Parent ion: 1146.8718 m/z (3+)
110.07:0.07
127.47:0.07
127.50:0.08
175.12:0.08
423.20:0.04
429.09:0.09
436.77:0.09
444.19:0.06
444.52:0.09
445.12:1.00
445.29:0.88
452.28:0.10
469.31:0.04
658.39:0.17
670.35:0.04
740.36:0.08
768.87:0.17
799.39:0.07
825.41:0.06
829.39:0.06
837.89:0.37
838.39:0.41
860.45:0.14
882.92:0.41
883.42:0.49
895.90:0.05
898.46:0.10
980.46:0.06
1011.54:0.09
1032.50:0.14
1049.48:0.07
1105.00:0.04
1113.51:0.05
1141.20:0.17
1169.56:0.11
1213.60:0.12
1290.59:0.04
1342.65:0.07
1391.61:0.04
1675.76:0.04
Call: (itraq8)-FW(diox)EVISDEHGIDPTGSYHGDSDLQLER (confidence 0.90)
Elemental formula: C143[13C]7H220N39[15N]O53 | Explained intensity: 58% | Bonds covered: 16 of 26 | Neutral mass: 3437.594 Da | Order not fixed by the main ion series: S6-D7, P13-Y17, G19-D20, S21-D22, L23-E26
Marked peaks: 110.07 immonium H; 175.12 y(1); 423.20 int HGID; 452.28 b(1); 658.39 y(5); 670.35 b(2); 740.36 b(9)^2; 768.87 b(10)^2; 799.39 b(3); 825.41 b(11)^2; 837.89 y(15)^2; 838.39 y(15)^2 iso1; 860.45 y(7); 882.92 b(12)^2; 883.42 b(12)^2 iso1; 898.46 b(4); 980.46 y(18)^2; 1011.54 b(5); 1032.50 y(9); 1105.00 y(20)-NH3^2; 1113.51 y(20)^2; 1141.20 parent-NH3^3; 1169.56 y(10); 1213.60 b(7); 1342.65 b(8)

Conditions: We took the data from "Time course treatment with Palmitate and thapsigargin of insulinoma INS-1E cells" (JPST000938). Sample species: Rattus rattus. Recorded for this sample: material: INS-1E insulinoma cells; strain: INS-1E. Protease: trypsin. MS2 spectra: HCD, acquired on LTQ Orbitrap Velos.